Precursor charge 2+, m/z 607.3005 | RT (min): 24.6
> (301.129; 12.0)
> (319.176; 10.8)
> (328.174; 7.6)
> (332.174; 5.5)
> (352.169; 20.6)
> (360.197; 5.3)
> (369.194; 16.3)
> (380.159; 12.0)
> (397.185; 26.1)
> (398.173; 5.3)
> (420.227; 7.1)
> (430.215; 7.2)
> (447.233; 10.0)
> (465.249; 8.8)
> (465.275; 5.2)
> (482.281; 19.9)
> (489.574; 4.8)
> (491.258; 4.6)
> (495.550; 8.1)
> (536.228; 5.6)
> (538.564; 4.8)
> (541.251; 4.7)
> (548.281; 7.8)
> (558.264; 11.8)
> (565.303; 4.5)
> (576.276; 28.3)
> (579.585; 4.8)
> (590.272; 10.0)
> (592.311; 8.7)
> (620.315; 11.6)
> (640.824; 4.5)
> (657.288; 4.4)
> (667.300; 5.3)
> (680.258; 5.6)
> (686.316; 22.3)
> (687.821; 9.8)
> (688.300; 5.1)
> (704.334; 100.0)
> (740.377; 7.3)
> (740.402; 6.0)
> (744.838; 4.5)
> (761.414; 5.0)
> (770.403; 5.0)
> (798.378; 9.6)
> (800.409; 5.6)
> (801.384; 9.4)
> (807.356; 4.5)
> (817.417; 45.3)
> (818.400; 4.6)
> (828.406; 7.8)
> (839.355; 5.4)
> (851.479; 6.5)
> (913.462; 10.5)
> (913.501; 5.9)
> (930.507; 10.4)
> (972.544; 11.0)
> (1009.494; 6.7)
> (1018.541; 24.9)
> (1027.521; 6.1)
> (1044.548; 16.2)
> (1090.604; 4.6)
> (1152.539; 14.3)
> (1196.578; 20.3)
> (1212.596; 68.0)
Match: WN[Ammonia-loss]LLQEQGSR, 55% / anything else, 45%
Precursor neutral mass: 1212.586 Da
Ion assignments: y3 (319.176), y4 (447.233), y5 (576.276), y6 (704.334), y7 (817.417), y8 (930.507), y9 (1027.521), b3 (397.185), y5-H2O (558.264), y6-H2O (686.316), b3-NH3 (380.159), b5-H2O (620.315), a3 (369.194)

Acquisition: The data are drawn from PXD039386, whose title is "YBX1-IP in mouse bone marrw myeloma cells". The biological source of the sample is Mus musculus. The sample: material: bone marrow myeloma cells; treatment: immunoprecipitation with anti-YBX1 antibody; extract: YBX1 immunoprecipitate, in-gel trypsin digest. Proteins were subjected to digestion with trypsin. These are CID spectra acquired on Q Exactive HF.